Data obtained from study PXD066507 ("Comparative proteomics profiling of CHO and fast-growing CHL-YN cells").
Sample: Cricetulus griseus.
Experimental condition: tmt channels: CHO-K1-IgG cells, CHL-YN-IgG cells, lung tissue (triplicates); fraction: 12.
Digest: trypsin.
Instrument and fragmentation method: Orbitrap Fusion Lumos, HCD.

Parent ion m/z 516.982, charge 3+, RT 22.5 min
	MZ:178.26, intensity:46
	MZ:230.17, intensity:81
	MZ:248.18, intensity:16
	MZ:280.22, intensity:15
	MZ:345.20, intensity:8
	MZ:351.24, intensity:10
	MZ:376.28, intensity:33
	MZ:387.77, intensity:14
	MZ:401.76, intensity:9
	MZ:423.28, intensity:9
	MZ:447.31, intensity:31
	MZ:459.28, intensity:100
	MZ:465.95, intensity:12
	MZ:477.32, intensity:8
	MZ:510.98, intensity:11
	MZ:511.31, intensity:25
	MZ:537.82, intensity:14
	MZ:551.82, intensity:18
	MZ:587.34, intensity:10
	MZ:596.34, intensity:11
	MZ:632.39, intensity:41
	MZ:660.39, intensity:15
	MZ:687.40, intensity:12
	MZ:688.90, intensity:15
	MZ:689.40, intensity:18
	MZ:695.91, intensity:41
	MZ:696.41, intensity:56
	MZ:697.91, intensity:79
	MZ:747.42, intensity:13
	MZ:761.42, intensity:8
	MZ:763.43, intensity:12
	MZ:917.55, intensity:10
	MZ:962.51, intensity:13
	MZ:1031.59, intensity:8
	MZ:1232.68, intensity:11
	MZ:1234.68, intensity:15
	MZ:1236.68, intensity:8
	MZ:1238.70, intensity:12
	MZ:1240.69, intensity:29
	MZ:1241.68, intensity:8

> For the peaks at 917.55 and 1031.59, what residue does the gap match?
The difference is 114.04, which corresponds to asparagine (N), residue mass 114.04.

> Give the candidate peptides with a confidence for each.
[+229.1629]-K[+229.1629]NTDNAAK[+229.1629]
Estimated probability: 99%
Not ruled out: -

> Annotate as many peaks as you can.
{"whole tag": 230.17, "b2^2": 351.24, "y1": 376.28, "b3^2": 401.76, "y2": 447.31, "b4^2": 459.28, "p-18^3": 510.98, "p-17^3": 511.31, "b6^2": 551.82, "b7^2": 587.34, "y4": 632.39, "y5": 747.42, "b4": 917.55, "y7": 962.51, "b5": 1031.59}